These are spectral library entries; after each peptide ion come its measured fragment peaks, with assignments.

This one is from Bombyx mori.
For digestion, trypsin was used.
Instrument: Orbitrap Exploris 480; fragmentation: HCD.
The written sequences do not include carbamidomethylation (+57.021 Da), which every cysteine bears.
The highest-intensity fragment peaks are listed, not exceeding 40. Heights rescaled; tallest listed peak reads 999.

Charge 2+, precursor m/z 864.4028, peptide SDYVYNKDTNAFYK
- 366.131 (999) (b3)
- 1295.663 (706)
- 310.177 (410) (y2)
- 1263.606 (405) (y10)
- 185.165 (379)
- 1083.510 (377) (y9-NH3)
- 1100.539 (271) (y9)
- 465.199 (251) (b4)
- 858.400 (216) (y7)
- 235.145 (205) (internal YV-CO)
- 936.441 (199)
- 213.161 (197)
- 847.393 (194)
- 203.067 (174) (b2)
- 986.494 (164) (y8)
- 457.248 (143) (y3)
- 743.375 (131) (y6)
- 528.284 (122) (y4)
- 377.220 (120)
- 437.204 (108) (a4)
- 263.140 (103) (internal YV)
- 763.371 (102) (y12(2+))
- 846.428 (98)
- 175.120 (94)
- 1246.575 (94) (y10-NH3)
- 954.438 (88)
- 632.307 (84) (y10(2+))
- 744.369 (82)
- 778.374 (78)
- 879.416 (72)
- 791.360 (71)
- 807.367 (70)
- 402.165 (64) (internal DTNA)
- 1362.672 (64) (y11)
- 664.332 (63)
- 682.337 (61)
- 855.897 (58)
- 563.283 (57)
- 644.302 (56)
- 521.238 (55) (internal YNKD)
Match confidence: 99%

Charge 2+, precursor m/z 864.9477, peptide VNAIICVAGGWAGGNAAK
- 285.157 (999) (b3)
- 214.119 (480) (b2)
- 959.473 (442) (y11)
- 1218.573 (391) (y13)
- 888.435 (364) (y10)
- 1331.657 (315) (y14)
- 398.241 (263) (b4)
- 517.275 (213) (y6)
- 1058.542 (185) (y12)
- 588.312 (171) (y7)
- 299.172 (155) (internal NAI)
- 370.246 (143) (a4)
- 831.413 (125) (y9)
- 353.219 (110)
- 412.258 (68) (internal NAII)
- 774.393 (67) (y8)
- 186.088 (66) (internal NA)
- 460.255 (61) (y5)
- 1253.577 (59)
- 157.134 (56) (internal AI-CO)
- 274.124 (56) (internal IC)
- 373.193 (47) (internal ICV)
- 227.176 (46) (internal II)
- 1201.551 (45) (y13-NH3)
- 403.232 (45) (y4)
- 197.093 (44) (b2-NH3)
- 218.151 (42) (y2)
- 1444.740 (42) (y15)
- 199.181 (41) (internal II-CO)
- 185.129 (41) (internal AI)
- 558.270 (40)
- 232.112 (39) (internal CV-CO)
- 511.327 (39) (b5)
- 260.107 (37) (internal CV)
- 453.246 (36)
- 289.188 (36) (y3)
- 381.214 (36) (b4-NH3)
- 175.120 (34)
- 371.167 (33)
- 169.097 (32)
Match confidence: 99%

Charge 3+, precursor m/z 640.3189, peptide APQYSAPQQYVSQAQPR
- 686.360 (999) (y6)
- 785.428 (543) (y7)
- 618.290 (363) (b6)
- 226.119 (352) (internal PQ)
- 948.493 (332) (y8)
- 272.173 (328) (y2)
- 471.268 (222) (y4)
- 971.461 (208) (b9)
- 600.275 (195) (b6-H2O)
- 175.119 (177) (y1)
- 599.329 (164) (y5)
- 354.178 (161) (internal PQQ)
- 980.533 (156)
- 843.403 (154) (b8)
- 244.166 (148)
- 1076.552 (142) (y9)
- 547.253 (132) (b5)
- 255.146 (122) (y2-NH3)
- 881.465 (117)
- 498.341 (99)
- 422.204 (96)
- 300.172 (94)
- 844.417 (88)
- 460.221 (84) (b4)
- 345.213 (83)
- 337.151 (81)
- 216.099 (81) (internal SQ)
- 906.447 (76)
- 235.144 (71)
- 173.129 (71)
- 1018.569 (70)
- 389.185 (69) (internal PQY)
- 297.157 (68) (b3)
- 366.689 (66)
- 1003.530 (66)
- 486.235 (65)
- 1134.518 (65) (b10)
- 400.237 (65)
- 529.240 (62) (b5-H2O)
- 169.097 (62) (b2)
Match confidence: 98%

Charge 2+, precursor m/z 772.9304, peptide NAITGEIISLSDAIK
- 1246.694 (999) (y12)
- 186.088 (983) (b2)
- 158.093 (826) (a2)
- 299.172 (712) (b3)
- 1145.645 (520) (y11)
- 733.412 (480) (y7)
- 846.496 (469) (y8)
- 213.088 (337)
- 959.581 (305) (y9)
- 533.295 (222) (y5)
- 215.140 (205) (internal IT)
- 401.204 (196) (internal ITGE)
- 942.462 (186)
- 795.391 (185)
- 450.273 (173)
- 288.119 (162) (internal TGE)
- 666.347 (155)
- 282.146 (143) (b3-NH3)
- 230.114 (142)
- 240.135 (137)
- 383.189 (131)
- 646.382 (129) (y6)
- 169.098 (128)
- 586.291 (124) (b6)
- 1359.781 (123) (y13)
- 1088.627 (117) (y10)
- 692.362 (115)
- 187.145 (111) (internal IT-CO)
- 303.204 (110)
- 400.221 (107) (b4)
- 1215.623 (106)
- 281.162 (105) (b3-H2O)
- 175.120 (104)
- 446.266 (104) (y4)
- 331.236 (104) (y3)
- 185.093 (92)
- 587.302 (90)
- 514.290 (88)
- 193.098 (87)
- 474.221 (87)
Match confidence: 99%